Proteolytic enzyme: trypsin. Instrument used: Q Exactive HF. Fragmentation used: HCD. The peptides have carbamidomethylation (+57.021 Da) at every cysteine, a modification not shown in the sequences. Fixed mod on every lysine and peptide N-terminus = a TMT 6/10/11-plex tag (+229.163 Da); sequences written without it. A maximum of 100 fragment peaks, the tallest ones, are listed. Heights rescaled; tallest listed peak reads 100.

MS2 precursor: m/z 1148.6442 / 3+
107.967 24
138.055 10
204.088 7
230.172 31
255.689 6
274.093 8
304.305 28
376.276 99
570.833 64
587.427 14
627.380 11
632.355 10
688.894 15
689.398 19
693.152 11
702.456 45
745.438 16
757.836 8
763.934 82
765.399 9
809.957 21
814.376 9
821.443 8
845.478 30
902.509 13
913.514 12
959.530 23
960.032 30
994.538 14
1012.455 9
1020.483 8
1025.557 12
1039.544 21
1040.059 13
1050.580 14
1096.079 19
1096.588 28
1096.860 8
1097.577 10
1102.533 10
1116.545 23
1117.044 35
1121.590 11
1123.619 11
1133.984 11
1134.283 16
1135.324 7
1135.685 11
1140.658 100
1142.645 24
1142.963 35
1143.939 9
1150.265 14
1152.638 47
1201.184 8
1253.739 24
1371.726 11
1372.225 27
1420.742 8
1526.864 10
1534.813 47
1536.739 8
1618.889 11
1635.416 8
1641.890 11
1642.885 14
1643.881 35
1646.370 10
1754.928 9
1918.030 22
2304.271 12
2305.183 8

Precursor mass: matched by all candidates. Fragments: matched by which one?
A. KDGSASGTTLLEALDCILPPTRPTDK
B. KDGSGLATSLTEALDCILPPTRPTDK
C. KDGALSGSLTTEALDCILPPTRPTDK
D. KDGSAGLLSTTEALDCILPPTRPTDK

It's A: KDGSASGTTLLEALDCILPPTRPTDK.

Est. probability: 99%
Identified fragments: y1 (376.28); y4 (689.40); y8 (1140.66); y8^2 (570.83); y9 (1253.74); y9^2 (627.38); y11 (1526.86); y11^2 (763.93); y12 (1641.89); y12^2 (821.44); y14^2 (913.51); y24^2 (1371.73); b1 (587.43); b2 (702.46); b9^2 (632.36); b10^2 (688.89); b11^2 (745.44); b12 (1618.89); b12^2 (809.96); b13^2 (845.48); b15 (1918.03); b15^2 (959.53); b16^2 (1039.54); b17^2 (1096.08); b18 (2304.27); b18^2 (1152.64); b25^2 (1534.81); y8-17 (1123.62); y16-18^2 (1025.56); y25-17^2 (1420.74); precursor-18^3 (1142.65); precursor-17^3 (1142.96); whole tag (230.17); b15^2 isotope (960.03); b17^2 isotope (1096.59); y24^2 isotope (1372.23); y12 isotope (1642.89)